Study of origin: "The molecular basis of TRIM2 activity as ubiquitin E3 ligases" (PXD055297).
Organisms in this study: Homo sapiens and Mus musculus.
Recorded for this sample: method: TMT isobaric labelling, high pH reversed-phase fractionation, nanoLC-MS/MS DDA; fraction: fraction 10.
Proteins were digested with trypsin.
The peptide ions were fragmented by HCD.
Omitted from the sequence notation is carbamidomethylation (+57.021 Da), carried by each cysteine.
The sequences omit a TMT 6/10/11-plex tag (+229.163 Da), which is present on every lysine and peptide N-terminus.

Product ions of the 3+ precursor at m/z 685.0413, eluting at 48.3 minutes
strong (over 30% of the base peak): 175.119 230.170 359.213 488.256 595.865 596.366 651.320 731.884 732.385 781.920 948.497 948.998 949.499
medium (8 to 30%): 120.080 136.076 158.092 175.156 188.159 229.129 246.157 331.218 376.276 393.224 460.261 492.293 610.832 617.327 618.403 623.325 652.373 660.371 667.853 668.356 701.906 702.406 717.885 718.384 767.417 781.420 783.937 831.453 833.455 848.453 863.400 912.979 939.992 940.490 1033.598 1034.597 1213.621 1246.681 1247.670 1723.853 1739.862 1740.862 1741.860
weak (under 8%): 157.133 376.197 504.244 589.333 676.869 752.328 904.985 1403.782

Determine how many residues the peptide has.
It has 13 residues.

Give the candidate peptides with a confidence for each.
EEYPDKNQVVFAR
Reliability: near certain

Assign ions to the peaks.
175.119,y1
246.157,y2
393.224,y3
492.293,y4
833.455,y7
595.865,y8^2+
701.906,y10^2+
359.213,b1
488.256,b2
651.320,b3
863.400,b5
610.832,b6^2+
667.853,b7^2+
731.884,b8^2+
781.420,b9^2+
158.092,y1-17
229.129,y2-17
376.197,y3-17
331.218,a1
460.261,a2
623.325,a3
120.080,imm F
136.076,imm Y
230.170,tag ion
596.366,y8^2+ 13C
668.356,b7^2+ 13C
702.406,y10^2+ 13C
732.385,b8^2+ 13C
781.920,b9^2+ 13C

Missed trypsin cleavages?
Yes; the enzyme missed 1, after K6.

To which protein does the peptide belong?
Endoplasmic reticulum resident protein 44 (Erp44, Q9D1Q6, Mus musculus), residues 77 to 89.

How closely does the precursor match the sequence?
The mass error is -1.2 ppm, as the calculated m/z is 685.0421.

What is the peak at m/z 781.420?
That's b9^2+ at m/z 781.420, in other words the first 9 residues (EEYPDKNQV), charge 2+.